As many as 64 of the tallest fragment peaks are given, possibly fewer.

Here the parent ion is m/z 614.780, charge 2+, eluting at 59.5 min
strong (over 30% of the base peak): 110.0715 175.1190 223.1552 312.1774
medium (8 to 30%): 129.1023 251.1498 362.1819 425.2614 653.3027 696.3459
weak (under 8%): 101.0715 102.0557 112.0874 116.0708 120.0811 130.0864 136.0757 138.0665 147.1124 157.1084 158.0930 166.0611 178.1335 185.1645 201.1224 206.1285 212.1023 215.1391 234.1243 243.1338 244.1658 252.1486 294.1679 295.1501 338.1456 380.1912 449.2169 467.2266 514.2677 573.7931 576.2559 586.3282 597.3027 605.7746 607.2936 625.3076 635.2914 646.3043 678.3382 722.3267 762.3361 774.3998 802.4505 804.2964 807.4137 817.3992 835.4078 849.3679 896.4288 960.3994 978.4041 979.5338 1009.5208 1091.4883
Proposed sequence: HLESWC(+47.98)IHR
Posterior probability: 0.90
PTMs: trioxidation on C6 | Molecular formula: C52H77N17O16S | Matched intensity: 75% | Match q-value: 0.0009 | Species: Mus musculus | Neutral mass: 1227.545 Da | Residues whose order the peaks leave open: none
Interpreted peaks:
y1: 175.1190
y2: 312.1774
y3: 425.2614
y4: 576.2559
y5: 762.3361
y6: 849.3679
y7: 978.4041
y8: 1091.4883
b2: 251.1498
b3: 380.1912
b4: 467.2266
b5: 653.3027
b6: 804.2964
y1-H2O: 157.1084
y1-NH3: 158.0930
y2-H2O: 294.1679
y2-NH3: 295.1501
y7-H2O: 960.3994
b3-H2O: 362.1819
b4-H2O: 449.2169
b5-H2O: 635.2914
a2: 223.1552
a5: 625.3076
p-H2O++: 605.7746
internal LE-CO: 215.1391
internal LE: 243.1338
E immonium: 102.0557
H immonium: 110.0715
R-NH3 immonium: 112.0874

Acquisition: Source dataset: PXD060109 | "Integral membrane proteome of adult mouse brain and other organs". The sample was taken from Mus musculus. The sample: genotype: wild type; material: kidney; extract: integral membrane fraction (carbonate-extracted); time: adult. Protein cleavage by trypsin.